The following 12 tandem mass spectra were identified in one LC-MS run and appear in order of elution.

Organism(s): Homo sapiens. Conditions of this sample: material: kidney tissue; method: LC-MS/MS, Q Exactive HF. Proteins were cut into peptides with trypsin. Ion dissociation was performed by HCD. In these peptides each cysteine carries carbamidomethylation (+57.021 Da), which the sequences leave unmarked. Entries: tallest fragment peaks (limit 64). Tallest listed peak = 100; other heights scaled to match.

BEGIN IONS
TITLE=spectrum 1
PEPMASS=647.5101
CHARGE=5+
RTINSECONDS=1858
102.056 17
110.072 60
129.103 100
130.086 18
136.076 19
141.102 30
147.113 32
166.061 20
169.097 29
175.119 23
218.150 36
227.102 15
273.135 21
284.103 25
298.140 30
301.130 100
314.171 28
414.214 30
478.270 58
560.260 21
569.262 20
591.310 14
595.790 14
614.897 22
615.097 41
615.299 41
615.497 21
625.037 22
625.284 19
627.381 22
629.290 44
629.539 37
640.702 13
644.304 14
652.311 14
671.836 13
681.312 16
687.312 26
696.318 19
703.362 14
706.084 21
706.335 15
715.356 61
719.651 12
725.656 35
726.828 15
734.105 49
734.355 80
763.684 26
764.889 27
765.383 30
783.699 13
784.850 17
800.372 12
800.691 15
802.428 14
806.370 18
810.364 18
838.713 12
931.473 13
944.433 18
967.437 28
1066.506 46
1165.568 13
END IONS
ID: YHLVDKEHDSAEGSHVSGQSN(+0.98)GRDPQALAK (probable)
Mods: deamidation on N21; Explained intensity: 45%; From protein: Protein argonaute-3 (AGO3, Q9H9G7); Residues the ladder does not order: V4-E7, H8-S14, G18-N21, G22-D24, P25-L28
Interpreted peaks:
ion	m/z
Imm-E	102.056
Imm-H	110.072
y1-H2O	129.103
y1-NH3	130.086
Imm-Y	136.076
y1	147.113
y2	218.150
a2	273.135
b2	301.130
b3	414.214
y9²⁺	478.270
b9-H2O²⁺	560.260
y29⁵⁺	614.897
y29⁵⁺ isotope	615.097
y29⁵⁺ 2nd isotope	615.299
y29⁵⁺ 3rd isotope	615.497
y6	627.381
y13²⁺	671.836
y14²⁺	715.356
y15²⁺	764.889
y23³⁺	783.699
b14²⁺	784.850

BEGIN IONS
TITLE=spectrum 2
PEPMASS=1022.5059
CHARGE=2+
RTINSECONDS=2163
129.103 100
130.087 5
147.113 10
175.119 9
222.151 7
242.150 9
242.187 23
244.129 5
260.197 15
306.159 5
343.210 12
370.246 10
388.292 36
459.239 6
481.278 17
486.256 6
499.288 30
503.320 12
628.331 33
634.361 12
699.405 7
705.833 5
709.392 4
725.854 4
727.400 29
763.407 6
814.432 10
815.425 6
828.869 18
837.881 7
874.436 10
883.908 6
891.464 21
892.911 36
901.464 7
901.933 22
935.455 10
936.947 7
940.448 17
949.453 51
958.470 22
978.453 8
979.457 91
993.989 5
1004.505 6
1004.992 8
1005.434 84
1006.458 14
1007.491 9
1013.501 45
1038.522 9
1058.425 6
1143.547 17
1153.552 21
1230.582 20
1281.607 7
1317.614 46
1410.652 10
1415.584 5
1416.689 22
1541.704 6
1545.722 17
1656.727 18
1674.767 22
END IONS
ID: GALKEEVSSHDQEMDKLK (secure)
Mods: none; Explained intensity: 74%; From protein: Cingulin-like protein 1 (CGNL1, Q0VF96); Residues the ladder does not order: none
Interpreted peaks:
ion	m/z
y1-H2O	129.103
y1-NH3	130.087
y1	147.113
b3	242.150
y2-H2O	242.187
internal DK	244.129
y2	260.197
b4	370.246
y3	388.292
b5-H2O	481.278
internal KEEV	486.256
b5	499.288
y4	503.320
b6	628.331
y5	634.361
a7	699.405
b13²⁺	705.833
b7-H2O	709.392
b7	727.400
y6	763.407
b8	814.432
b15²⁺	828.869
y14²⁺	837.881
y7-NH3	874.436
b16-H2O²⁺	883.908
y7	891.464
b16²⁺	892.911
b9	901.464
y15²⁺	901.933
b17-H2O²⁺	940.448
b17²⁺	949.453
y16²⁺	958.470
y17²⁺	993.989
p-H2O²⁺	1013.501
b10	1038.522
y9	1143.547
b11	1153.552
y10	1230.582
b12	1281.607
y11	1317.614
b13	1410.652
y12	1416.689
b14	1541.704
y13	1545.722
b15	1656.727
y14	1674.767

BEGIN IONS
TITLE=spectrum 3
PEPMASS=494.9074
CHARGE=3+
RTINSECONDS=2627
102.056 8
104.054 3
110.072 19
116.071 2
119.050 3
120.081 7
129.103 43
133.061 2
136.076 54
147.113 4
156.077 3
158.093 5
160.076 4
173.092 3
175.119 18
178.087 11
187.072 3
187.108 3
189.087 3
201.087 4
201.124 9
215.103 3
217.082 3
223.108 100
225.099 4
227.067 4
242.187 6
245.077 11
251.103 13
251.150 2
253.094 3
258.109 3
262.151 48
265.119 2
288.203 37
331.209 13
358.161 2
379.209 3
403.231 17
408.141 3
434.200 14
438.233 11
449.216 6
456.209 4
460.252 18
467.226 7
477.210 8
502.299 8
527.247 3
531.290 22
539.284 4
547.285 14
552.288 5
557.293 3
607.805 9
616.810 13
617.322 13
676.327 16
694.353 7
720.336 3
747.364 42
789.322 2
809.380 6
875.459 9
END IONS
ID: SYEDLKAELGN(+0.98)SR (secure)
Mods: deamidation on N11; Explained intensity: 57%; From protein: Villin-1 (VIL1, P09327); Residues the ladder does not order: S1-Y2, D4-L5, G10-N11
Interpreted peaks:
ion	m/z
Imm-E	102.056
Imm-Y	136.076
y1-NH3	158.093
internal AE-CO	173.092
y1	175.119
internal AE	201.087
internal ED-CO	217.082
a2	223.108
internal ED-H2O	227.067
internal LK	242.187
internal ED	245.077
b2	251.103
y2	262.151
internal EDL	358.161
internal YED	408.141
y4	434.200
y8²⁺	438.233
y5	547.285
y10²⁺	552.288
y11-H2O²⁺	607.805
y11²⁺	616.810
y6	676.327
y7	747.364
y8	875.459

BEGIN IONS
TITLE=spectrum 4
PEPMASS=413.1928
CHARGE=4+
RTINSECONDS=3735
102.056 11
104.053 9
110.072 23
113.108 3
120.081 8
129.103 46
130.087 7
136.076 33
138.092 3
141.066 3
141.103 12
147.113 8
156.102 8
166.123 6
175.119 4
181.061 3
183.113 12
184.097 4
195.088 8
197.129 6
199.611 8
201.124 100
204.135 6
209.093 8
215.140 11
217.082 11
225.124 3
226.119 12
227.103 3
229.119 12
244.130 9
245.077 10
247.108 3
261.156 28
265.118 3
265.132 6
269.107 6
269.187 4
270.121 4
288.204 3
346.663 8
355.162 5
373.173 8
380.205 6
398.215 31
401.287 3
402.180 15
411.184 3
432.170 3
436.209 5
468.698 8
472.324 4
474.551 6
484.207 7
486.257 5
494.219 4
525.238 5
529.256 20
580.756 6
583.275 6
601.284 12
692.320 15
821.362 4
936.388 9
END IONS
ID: DLDKELDEYMHGGK (secure)
Mods: none; Explained intensity: 78%; From protein: Phosphorylated adapter RNA export protein (PHAX, Q9H814); Residues the ladder does not order: D1-L2, K4-E5
Interpreted peaks:
ion	m/z
Imm-E	102.056
Imm-M	104.053
Imm-H	110.072
y1-H2O	129.103
y1-NH3	130.087
Imm-Y	136.076
y1	147.113
internal HG	195.088
y4²⁺	199.611
a2	201.124
y2	204.135
internal DE-CO	217.082
b2	229.119
y3-NH3	244.130
internal DE	245.077
y3	261.156
y5²⁺	265.132
internal MH	269.107
y6²⁺	346.663
internal DKE-H2O	355.162
internal DKE	373.173
y4-H2O	380.205
y4	398.215
y7-H2O²⁺	402.180
y7²⁺	411.184
internal YMH	432.170
y11³⁺	436.209
y8²⁺	468.698
y12³⁺	474.551
internal LDKE	486.257
y9²⁺	525.238
y5	529.256
y10-H2O²⁺	580.756
b5-H2O	583.275
b5	601.284
y6	692.320
y7	821.362
y8	936.388

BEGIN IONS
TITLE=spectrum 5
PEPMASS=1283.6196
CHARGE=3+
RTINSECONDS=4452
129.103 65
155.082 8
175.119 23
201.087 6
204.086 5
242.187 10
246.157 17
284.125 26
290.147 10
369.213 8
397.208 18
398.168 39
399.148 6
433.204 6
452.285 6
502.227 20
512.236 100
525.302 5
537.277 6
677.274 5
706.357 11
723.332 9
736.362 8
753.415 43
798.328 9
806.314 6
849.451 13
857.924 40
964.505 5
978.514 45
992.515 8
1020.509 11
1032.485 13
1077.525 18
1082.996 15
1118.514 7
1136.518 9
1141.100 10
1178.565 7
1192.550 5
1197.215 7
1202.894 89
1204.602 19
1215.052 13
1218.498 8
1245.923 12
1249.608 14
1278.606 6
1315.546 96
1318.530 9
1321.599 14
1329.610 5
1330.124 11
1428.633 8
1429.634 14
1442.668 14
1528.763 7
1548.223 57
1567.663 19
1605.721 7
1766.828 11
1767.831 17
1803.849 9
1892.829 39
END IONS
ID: LKPGEIDPNPETKPARPDPIDMDEDELEMLSEAR as its M+1 isotope (probable)
Mods: none; Explained intensity: 51%; From protein: Cell division cycle 5-like protein (CDC5L, Q99459); Residues the ladder does not order: L1-K2, P3-E5, P8-N9, P10-E11, T12-K13, P14-D18, P19-D21, M22-D23, E26-E28, M29-E32
Interpreted peaks:
ion	m/z
y1	175.119
b2	242.187
y2	246.157
internal PGE	284.125
internal PGEI	397.208
internal PGEID	512.236
b5	525.302
internal PARPD	537.277
y6	706.357
b7	753.415
b9	964.505
b18²⁺	978.514
y9	1077.525
b21²⁺	1141.100
y10	1192.550
y32³⁺	1202.894
y21²⁺	1215.052
y11	1321.599
y23²⁺	1329.610
y25²⁺	1442.668
y27²⁺	1548.223
y13	1567.663
y28²⁺	1605.721
y32²⁺	1803.849
y16	1892.829

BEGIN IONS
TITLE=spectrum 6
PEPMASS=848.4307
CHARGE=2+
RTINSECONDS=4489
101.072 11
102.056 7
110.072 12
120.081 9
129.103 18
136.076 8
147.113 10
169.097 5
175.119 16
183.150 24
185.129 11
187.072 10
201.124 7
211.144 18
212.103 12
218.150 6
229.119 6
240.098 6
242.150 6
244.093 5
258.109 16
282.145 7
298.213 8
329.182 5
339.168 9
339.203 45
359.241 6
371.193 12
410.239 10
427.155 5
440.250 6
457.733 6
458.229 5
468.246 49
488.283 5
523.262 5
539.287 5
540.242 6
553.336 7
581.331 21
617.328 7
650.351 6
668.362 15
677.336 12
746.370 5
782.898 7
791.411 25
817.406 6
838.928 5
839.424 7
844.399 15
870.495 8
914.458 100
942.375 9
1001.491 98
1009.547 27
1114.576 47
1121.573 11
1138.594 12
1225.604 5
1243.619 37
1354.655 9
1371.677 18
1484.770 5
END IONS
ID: (+43.01)-APLQELSPAEEEALR (secure)
Mods: carbamylation on the N-terminus; Explained intensity: 73%; From protein: 4-hydroxy-2-oxoglutarate aldolase, mitochondrial (HOGA1, Q86XE5); Residues the ladder does not order: A13-L14
Interpreted peaks:
ion	m/z
Imm-Q	101.072
Imm-E	102.056
internal PA	169.097
y1	175.119
internal PL-CO	183.150
internal AL	185.129
internal LS	201.124
internal PL	211.144
b2	212.103
internal QE-H2O	240.098
internal LQ	242.150
internal QE	258.109
internal PLQ	339.203
y3	359.241
internal LQE	371.193
y8²⁺	457.733
internal PLQE	468.246
y4	488.283
internal PLQEL	581.331
y5	617.328
internal PLQELS	668.362
y12-H2O²⁺	677.336
y6	746.370
y14-NH3²⁺	782.898
y14²⁺	791.411
y7	817.406
p-H2O²⁺	839.424
y8	914.458
y9	1001.491
y10	1114.576
y11-H2O	1225.604
y11	1243.619
y12-NH3	1354.655
y12	1371.677
y13	1484.770

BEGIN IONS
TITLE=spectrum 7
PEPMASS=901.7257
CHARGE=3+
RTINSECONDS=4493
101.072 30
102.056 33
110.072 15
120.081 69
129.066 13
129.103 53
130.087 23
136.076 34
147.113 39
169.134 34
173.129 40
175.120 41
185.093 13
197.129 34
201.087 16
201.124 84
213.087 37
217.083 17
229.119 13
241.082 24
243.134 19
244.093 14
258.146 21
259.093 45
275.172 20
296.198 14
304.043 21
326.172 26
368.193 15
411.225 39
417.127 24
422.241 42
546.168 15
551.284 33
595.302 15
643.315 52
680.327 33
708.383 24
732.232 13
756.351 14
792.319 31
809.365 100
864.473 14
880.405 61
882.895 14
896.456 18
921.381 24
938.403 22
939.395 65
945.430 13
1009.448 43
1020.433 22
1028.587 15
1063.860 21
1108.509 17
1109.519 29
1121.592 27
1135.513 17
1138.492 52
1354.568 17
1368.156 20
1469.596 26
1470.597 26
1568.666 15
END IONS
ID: TTQSMQDFPVVDSEEEAEEEFQK (secure)
Mods: none; Explained intensity: 61%; From protein: Tuftelin-interacting protein 11 (TFIP11, Q9UBB9); Residues the ladder does not order: T1-D7, P9-V10, S13-E14
Interpreted peaks:
ion	m/z
Imm-Q	101.072
Imm-E	102.056
Imm-F	120.081
y1-H2O	129.103
y1-NH3	130.087
y1	147.113
internal PV-CO	169.134
b2-H2O	185.093
internal PV	197.129
internal EA	201.087
internal SE	217.083
internal EE-H2O	241.082
internal QD	244.093
y2-NH3	258.146
internal EE	259.093
y2	275.172
internal PVV	296.198
internal PVVD	411.225
y3	422.241
y4	551.284
y5	680.327
b7	792.319
y6	809.365
y7	880.405
y15²⁺	882.895
b8-H2O	921.381
b8	939.395
y8	1009.448
b10	1135.513
y9	1138.492
y11	1354.568
y12	1469.596
y12 isotope	1470.597
y13	1568.666

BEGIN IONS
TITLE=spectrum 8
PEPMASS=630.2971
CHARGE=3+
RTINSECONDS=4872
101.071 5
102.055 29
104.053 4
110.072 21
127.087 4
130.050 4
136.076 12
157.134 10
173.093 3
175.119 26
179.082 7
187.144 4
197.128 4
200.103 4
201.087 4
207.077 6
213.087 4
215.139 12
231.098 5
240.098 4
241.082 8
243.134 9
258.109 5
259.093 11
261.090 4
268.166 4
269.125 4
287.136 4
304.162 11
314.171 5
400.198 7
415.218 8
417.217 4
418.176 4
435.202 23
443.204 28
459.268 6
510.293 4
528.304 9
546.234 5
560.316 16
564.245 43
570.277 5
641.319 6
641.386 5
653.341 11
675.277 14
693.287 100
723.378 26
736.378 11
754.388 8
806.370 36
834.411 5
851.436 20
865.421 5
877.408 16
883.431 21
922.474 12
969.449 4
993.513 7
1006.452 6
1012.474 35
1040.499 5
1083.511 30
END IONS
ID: (+43.01)-YVHPLTEEAIEEMER (secure)
Mods: carbamylation on the N-terminus; Explained intensity: 77%; From protein: Ferrochelatase, mitochondrial (FECH, P22830); Residues the ladder does not order: V2-H3, P4-L5
Interpreted peaks:
ion	m/z
Imm-E	102.055
Imm-M	104.053
Imm-H	110.072
Imm-Y	136.076
internal EA-CO	173.093
y1	175.119
a1	179.082
internal LT-CO	187.144
internal LT-H2O	197.128
internal EA	201.087
b1	207.077
internal TE-H2O	213.087
internal LT	215.139
internal TE	231.098
internal EE-H2O	241.082
internal IE	243.134
internal EE	259.093
internal EM	261.090
y2-NH3	287.136
y2	304.162
internal EAI	314.171
y3-NH3	418.176
y3	435.202
b3	443.204
y4-H2O	546.234
y4	564.245
internal PLTEE	570.277
internal PLTEEA	641.319
b5	653.341
y5-H2O	675.277
y5	693.287
b6-H2O	736.378
b6	754.388
y6	806.370
b7-H2O	865.421
y7	877.408
b7	883.431
y8	1006.452
b8	1012.474
b9	1083.511

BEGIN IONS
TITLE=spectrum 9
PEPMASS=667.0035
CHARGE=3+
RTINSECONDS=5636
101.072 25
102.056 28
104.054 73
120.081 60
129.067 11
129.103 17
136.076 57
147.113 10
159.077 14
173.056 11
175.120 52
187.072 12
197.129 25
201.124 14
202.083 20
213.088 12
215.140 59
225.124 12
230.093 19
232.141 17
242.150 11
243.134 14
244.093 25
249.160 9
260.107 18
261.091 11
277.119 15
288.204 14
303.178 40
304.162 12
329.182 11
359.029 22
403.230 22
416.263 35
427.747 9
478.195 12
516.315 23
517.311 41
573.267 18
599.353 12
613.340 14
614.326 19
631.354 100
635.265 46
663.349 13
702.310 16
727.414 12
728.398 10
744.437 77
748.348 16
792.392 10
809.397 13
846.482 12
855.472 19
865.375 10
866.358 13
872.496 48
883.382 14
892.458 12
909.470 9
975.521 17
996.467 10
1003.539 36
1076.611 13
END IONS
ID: EISNFEYLMQLNTIAGR (secure)
Mods: none; Explained intensity: 70%; From protein: Neurobeachin-like protein 2 (NBEAL2, Q6ZNJ1); Residues the ladder does not order: E1-I2, S3-Y7
Interpreted peaks:
ion	m/z
Imm-Q	101.072
a1	102.056
Imm-M	104.054
Imm-F	120.081
internal AG	129.067
Imm-Y	136.076
y1	175.120
internal IS	201.124
internal SN	202.083
a2	215.140
b2-H2O	225.124
y2	232.141
internal QL	242.150
b2	243.134
internal MQ	260.107
internal FE	277.119
y3	303.178
internal LNT	329.182
y4	416.263
y8-H2O²⁺	427.747
internal SNFE	478.195
y5	517.311
b5-H2O	573.267
y6-H2O	613.340
y6-NH3	614.326
y6	631.354
b6-H2O	702.310
y7-NH3	727.414
y7	744.437
y8-NH3	855.472
b7-H2O	865.375
b7-NH3	866.358
y8	872.496
b7	883.382
b8	996.467
y9	1003.539

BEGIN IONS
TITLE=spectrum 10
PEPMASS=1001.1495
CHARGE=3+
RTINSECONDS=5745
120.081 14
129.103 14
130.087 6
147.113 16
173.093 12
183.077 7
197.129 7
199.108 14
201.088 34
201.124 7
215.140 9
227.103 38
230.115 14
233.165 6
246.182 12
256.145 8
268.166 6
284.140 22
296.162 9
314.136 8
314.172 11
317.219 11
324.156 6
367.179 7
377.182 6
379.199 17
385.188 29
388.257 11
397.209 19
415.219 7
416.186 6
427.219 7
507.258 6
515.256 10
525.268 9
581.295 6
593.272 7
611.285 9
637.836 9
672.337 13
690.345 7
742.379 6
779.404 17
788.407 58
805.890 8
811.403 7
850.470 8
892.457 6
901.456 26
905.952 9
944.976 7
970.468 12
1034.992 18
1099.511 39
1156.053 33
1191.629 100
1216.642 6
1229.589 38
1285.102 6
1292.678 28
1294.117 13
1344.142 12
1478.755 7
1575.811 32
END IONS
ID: EALTQFIEEESLSDYDRDAEASLAAVK as its M+1 isotope (probable)
Mods: none; Explained intensity: 40%; From protein: Ferry endosomal RAB5 effector complex subunit 3 (FERRY3, Q9NQ89); Residues the ladder does not order: E1-A2, S11-L12, S13-L23
Interpreted peaks:
ion	m/z
Imm-F	120.081
y1-H2O	129.103
y1-NH3	130.087
y1	147.113
a2	173.093
b2-H2O	183.077
b2	201.088
y2	246.182
b3-H2O	296.162
b3	314.172
y3	317.219
internal TQF	377.182
y4	388.257
b4-H2O	397.209
b4	415.219
b5-H2O	525.268
b6-H2O	672.337
b6	690.345
y15²⁺	805.890
y17²⁺	905.952
y18²⁺	970.468
y19²⁺	1034.992
y20²⁺	1099.511
y21²⁺	1156.053
y22²⁺	1229.589
y23-NH3²⁺	1285.102
y24²⁺	1344.142

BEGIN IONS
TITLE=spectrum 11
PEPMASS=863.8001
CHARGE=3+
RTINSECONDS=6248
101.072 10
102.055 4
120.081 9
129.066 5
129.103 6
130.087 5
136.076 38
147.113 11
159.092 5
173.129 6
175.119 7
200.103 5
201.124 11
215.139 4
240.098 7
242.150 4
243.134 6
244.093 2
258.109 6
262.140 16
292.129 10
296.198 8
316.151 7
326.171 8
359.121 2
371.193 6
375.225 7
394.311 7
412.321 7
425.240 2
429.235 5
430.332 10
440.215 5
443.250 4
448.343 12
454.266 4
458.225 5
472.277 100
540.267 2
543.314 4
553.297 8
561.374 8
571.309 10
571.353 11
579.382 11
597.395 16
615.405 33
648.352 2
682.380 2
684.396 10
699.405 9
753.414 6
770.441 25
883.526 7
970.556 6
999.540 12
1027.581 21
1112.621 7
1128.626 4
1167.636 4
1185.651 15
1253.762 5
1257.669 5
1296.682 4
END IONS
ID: LSLEQLSLDLYQGTGSLAQVPLDK as its M+1 isotope (probable)
Mods: none; Explained intensity: 75%; From protein: Autophagy-related protein 2 homolog B (ATG2B, Q96BY7); Residues the ladder does not order: L1-S2, L3-E4, S7-D9, Y11-Q12, Q19-V20
Interpreted peaks:
ion	m/z
Imm-Q	101.072
Imm-E	102.055
y1-H2O	129.103
y1-NH3	130.087
Imm-Y	136.076
y1	147.113
a2	173.129
internal AQ	200.103
b2	201.124
internal LE-CO	215.139
internal EQ-H2O	240.098
internal QL	242.150
internal LE	243.134
internal EQ	258.109
y2	262.140
internal YQ	292.129
b3-H2O	296.198
internal SLD	316.151
internal PLD	326.171
internal LEQ	371.193
y3	375.225
b4-H2O	425.240
internal LSLD	429.235
b4	443.250
y4-H2O	454.266
internal SLEQ	458.225
y4	472.277
a5	543.314
b5-H2O	553.297
b5	571.309
y13-H2O²⁺	648.352
y6-NH3	682.380
b6	684.396
y6	699.405
b7-H2O	753.414
y7	770.441
y8	883.526
y9	970.556
b9	999.540
y10	1027.581
b10	1112.621
y11	1128.626
y12-H2O	1167.636
y12	1185.651
b11-H2O	1257.669
y13-NH3	1296.682

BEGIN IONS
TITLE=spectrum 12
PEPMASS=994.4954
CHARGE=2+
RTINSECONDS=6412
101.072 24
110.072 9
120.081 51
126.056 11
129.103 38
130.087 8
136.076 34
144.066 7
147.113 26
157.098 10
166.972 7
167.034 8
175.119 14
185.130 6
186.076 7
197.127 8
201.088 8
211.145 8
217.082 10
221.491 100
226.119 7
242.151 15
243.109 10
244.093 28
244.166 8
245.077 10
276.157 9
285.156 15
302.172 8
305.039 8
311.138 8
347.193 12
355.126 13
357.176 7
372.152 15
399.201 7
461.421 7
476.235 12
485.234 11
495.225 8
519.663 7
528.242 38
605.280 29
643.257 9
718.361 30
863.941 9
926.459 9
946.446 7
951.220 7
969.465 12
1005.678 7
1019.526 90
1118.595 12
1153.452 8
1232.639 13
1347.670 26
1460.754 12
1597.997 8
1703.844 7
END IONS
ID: (+43.01)-LQNELDNVSTLLEEAEK (secure)
Mods: carbamylation on the N-terminus; Explained intensity: 54%; From protein: Myosin-10 (MYH10, P35580); Residues the ladder does not order: S9-L11
Interpreted peaks:
ion	m/z
Imm-Q	101.072
a1	129.103
y1-NH3	130.087
y1	147.113
b1	157.098
internal EA	201.088
internal QN	243.109
internal NE	244.093
y2	276.157
b2	285.156
internal STL	302.172
y3	347.193
internal NEL	357.176
internal QNE	372.152
b3	399.201
y4	476.235
internal QNEL	485.234
b4	528.242
y5	605.280
y6	718.361
b8	969.465
y9	1019.526
y10	1118.595
y11	1232.639
y12	1347.670
y13	1460.754
y15	1703.844